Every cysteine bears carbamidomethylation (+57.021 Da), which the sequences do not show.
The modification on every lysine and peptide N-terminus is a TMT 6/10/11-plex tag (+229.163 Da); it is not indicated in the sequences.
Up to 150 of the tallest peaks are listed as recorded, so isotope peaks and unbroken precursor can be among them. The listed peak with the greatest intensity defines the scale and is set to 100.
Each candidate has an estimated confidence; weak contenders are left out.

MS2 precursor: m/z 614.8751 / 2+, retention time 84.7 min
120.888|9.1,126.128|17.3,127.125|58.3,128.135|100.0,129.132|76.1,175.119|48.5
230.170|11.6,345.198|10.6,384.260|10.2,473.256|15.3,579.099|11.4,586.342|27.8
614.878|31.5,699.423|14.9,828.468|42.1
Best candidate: DQLLELLR (firm)
Mods: only the fixed ones | Formula: C52[13C]4H98N13[15N]O16 | Calculated monoisotopic mass: 1227.7390 Da | Share of listed intensity explained: 96% | Bonds covered: 6 of 7 | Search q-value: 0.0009 | Taxon: Danio rerio | Order taken from the database: none
Marked peaks:
- y1, 175.119
- b1, 345.198
- b2, 473.256
- b3, 586.342
- b4, 699.423
- b5, 828.468
- y3-NH3, 384.260
- precursor^2, 614.878
- cleaved tag, 230.170
- tag reporter, 126.128
- tag reporter, 127.125
- tag reporter, 128.135
- tag reporter, 129.132

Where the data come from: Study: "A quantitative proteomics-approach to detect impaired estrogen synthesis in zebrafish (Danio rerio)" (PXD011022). Organism(s): Danio rerio. Tissue homogenized in urea/thiourea/CHAPS/TEAB; TCEP reduction, iodoacetamide alkylation, overnight trypsin digestion; TMT-6plex labelling and pooling; nanoLC gradient 5–95% acetonitrile, data-dependent acquisition on Q Exactive. Recorded for this sample: material: testis; time: 21 days exposure. Enzymatic digestion was performed using trypsin. Instrument | Q Exactive.